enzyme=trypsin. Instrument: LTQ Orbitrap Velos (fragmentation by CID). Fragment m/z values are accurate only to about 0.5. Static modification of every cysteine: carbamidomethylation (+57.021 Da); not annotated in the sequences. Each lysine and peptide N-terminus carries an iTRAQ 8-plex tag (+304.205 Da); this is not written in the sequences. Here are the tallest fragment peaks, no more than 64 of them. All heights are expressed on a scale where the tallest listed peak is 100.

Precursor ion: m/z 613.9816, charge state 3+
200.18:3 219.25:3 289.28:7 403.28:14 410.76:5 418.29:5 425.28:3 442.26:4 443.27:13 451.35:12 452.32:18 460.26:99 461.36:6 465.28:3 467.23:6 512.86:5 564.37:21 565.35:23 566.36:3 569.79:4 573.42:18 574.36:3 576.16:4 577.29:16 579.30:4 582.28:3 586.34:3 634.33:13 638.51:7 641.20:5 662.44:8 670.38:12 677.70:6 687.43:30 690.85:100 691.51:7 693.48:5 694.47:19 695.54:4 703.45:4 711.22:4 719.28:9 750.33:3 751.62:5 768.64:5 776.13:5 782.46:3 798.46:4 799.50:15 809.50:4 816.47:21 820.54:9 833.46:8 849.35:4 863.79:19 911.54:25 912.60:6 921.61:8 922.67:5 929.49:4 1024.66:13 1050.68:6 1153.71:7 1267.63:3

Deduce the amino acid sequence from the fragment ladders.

The precursor appears at m/z 613.9816 with charge 3+; its neutral mass is 1838.923 Da.

y series | from C-terminus | start H2O + H+ (19.018):
y2 289.28: +270.26 = a gap that could be N + R
y3 403.28: +114.00 = N
y4 460.26: +56.98 = G
y5 573.42: +113.16 = L/I
y6 687.43: +114.01 = N
y7 816.47: +129.04 = E
y8 929.49: +113.02 = L/I
Step from the last y ion to MH+: 910.44 = a gap, left open

For the b series, read from the N-terminus and start from a proton (1.007):
b1 452.32: +451.31 = F with the terminal +304.21
b3 694.47: +242.15 = a gap that could be E + L/I, or N + Q
b4 751.62: +57.15 = G
b5 911.54: +159.92 = C(+57.02)
b6 1024.66: +113.12 = L/I
b7 1153.71: +129.05 = E
b8 1267.63: +113.92 = N

Result: F(242.15 Da)GCLENLGN(270.26 Da), incomplete where a mass is shown. I and L are not distinguished.

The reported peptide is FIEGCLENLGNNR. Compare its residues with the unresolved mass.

- IE: calculated 242.127, observed 242.15
- NR: calculated 270.144, observed 270.26
Its calculated mass is 1838.925 Da, and the precursor gives 1838.923.

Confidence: 99%
Fragment annotation: y2 289.28, y3 403.28, y4-H2O 442.26, y4-NH3 443.27, b1 452.32, y4 460.26, y4 13C 461.36, y8 2+ 465.28, b6 2+ 512.86, y5 573.42, y5 13C 574.36, b7 2+ 577.29, b8 2+ 634.33, y11 2+ 638.51, y6-NH3 670.38, y6 687.43, b9 2+ 690.85, b3 694.47, b3 13C 695.54, b10 2+ 719.28, b4 751.62, y7-H2O 798.46, y7-NH3 799.50, y7 816.47, b12 2+ 833.46, b5 911.54, b5 13C 912.60, y8 929.49, b6 1024.66, b7 1153.71, b8 1267.63